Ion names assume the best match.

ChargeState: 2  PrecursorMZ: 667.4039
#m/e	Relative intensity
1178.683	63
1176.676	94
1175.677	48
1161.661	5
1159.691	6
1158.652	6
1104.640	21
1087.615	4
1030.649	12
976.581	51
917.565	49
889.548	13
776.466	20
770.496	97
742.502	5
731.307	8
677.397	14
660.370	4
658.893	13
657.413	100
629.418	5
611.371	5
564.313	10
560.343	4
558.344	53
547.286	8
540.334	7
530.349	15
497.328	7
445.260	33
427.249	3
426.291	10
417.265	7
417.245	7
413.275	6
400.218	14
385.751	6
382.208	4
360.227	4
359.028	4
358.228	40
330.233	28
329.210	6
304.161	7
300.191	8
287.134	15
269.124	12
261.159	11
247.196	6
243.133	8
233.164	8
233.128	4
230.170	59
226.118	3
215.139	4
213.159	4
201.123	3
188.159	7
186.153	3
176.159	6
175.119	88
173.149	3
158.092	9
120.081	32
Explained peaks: 175.119 y1, 304.161 y2, 417.245 y3, 564.313 y4, 677.397 y5, 776.466 y6, 889.548 y7, 976.581 y8, 358.228 b1, 445.260 b2, 558.344 b3, 657.413 b4, 770.496 b5, 917.565 b6, 1030.649 b7, 1159.691 b8, 158.092 y1-NH3, 287.134 y2-NH3, 400.218 y3-NH3, 547.286 y4-NH3, 660.370 y5-NH3, 427.249 b2-H2O, 540.334 b3-H2O, 330.233 a1, 417.265 a2, 530.349 a3, 629.418 a4, 742.502 a5, 658.893 precursor-NH3^2, 201.123 int(SI), 213.159 int(IV), 215.139 int(LE-CO), 233.164 int(LF-CO), 243.133 int(LE), 261.159 int(LF), 300.191 int(SIV), 360.227 int(VLF), 413.275 int(SIVL), 120.081 imm F, 230.170 cleaved tag
Peptide: [TMT6plex]-QSIVLFLER [high]
Modifications: a TMT 6/10/11-plex tag on the N-terminus; Formula: C59[13C]4H105N14[15N]O16; Mass error: -2.7 ppm; Source protein: Ryanodine receptor (RyR, Q24498); Position in protein: 2594-2602; Neutral mass: 1332.793 Da

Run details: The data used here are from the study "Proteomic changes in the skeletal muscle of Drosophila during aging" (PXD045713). This sample is of Drosophila melanogaster origin. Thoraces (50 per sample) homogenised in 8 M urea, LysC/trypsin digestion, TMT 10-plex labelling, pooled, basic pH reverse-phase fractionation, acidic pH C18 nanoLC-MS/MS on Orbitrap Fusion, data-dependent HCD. The sample: run type: fraction series; strain: w1118; material: thorax (skeletal muscle), male; mixed conditions: age 1 week and 8 weeks; fraction: 5. Digestion protease: trypsin. These are HCD spectra acquired on Orbitrap Fusion.